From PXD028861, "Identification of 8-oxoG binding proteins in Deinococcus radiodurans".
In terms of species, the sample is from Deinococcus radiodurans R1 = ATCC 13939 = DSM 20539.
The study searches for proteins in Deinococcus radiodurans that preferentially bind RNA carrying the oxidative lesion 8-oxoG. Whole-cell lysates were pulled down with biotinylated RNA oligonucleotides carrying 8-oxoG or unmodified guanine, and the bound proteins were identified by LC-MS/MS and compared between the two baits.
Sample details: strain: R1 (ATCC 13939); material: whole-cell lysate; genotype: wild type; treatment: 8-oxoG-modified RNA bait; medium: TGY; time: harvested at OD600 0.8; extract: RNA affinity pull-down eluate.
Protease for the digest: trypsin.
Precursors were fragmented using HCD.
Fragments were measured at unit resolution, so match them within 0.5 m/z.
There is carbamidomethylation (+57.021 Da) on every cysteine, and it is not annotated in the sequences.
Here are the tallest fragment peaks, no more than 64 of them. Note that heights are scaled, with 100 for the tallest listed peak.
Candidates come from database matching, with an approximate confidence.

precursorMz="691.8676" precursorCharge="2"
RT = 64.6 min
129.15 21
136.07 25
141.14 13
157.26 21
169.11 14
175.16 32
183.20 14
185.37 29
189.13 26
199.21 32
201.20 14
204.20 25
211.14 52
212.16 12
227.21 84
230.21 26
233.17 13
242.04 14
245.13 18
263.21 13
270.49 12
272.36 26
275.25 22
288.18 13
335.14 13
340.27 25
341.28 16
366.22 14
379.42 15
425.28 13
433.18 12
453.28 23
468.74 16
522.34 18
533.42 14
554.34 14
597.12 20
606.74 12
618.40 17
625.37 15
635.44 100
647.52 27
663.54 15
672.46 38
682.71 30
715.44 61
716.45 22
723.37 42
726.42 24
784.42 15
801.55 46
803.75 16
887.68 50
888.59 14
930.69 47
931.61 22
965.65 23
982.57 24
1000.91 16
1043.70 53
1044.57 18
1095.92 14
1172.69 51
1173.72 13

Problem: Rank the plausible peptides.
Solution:
#1 IPELEEQANALR [99%]

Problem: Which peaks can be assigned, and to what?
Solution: 175.16 -> y(1) | 288.18 -> y(2) | 672.46 -> y(6) | 801.55 -> y(7) | 930.69 -> y(8) | 1043.70 -> y(9) | 522.34 -> y(9)^2 | 1172.69 -> y(10) | 635.44 -> y(11)^2 | 211.14 -> b(2) | 340.27 -> b(3) | 453.28 -> b(4) | 157.26 -> y(1)-H2O | 183.20 -> a(2) | 425.28 -> a(4) | 554.34 -> a(5) | 931.61 -> y(8) isotope | 1044.57 -> y(9) isotope | 1173.72 -> y(10) isotope